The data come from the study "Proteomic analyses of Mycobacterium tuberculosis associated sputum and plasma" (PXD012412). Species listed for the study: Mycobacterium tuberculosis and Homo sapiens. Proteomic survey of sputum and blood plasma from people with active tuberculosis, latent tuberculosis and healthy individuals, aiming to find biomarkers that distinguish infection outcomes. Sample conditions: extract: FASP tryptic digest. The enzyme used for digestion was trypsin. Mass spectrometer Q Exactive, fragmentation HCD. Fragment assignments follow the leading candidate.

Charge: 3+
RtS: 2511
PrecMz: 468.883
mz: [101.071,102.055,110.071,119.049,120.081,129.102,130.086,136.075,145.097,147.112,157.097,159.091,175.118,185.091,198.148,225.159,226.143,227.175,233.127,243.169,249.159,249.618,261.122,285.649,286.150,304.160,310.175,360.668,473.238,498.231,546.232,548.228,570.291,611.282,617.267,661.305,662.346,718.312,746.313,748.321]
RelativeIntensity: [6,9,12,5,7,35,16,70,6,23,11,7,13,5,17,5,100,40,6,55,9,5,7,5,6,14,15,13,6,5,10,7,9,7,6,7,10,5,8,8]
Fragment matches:
- 102.055: Imm-E
- 129.102: y1-H2O
- 130.086: y1-NH3
- 136.075: Imm-Y
- 147.112: y1
- 157.097: a2
- 185.091: b2
- 285.649: y4(2+)
- 310.175: y2
- 473.238: y3
- 498.231: int PERD
- 570.291: y4
- 748.321: b6
Top candidate: SPERDYSPYYK (prob. 0.99)
Molecular formula: C64H89N15O21; Explained intensity: 35%; Bond coverage: 6 of 10; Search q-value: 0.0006; From protein: Keratin, type I cytoskeletal 13 (KRT13, P13646); Location: 147-157; Taxon: Homo sapiens; Precursor neutral mass: 1403.627 Da; Residues the ladder does not order: S1-P2, E3-Y6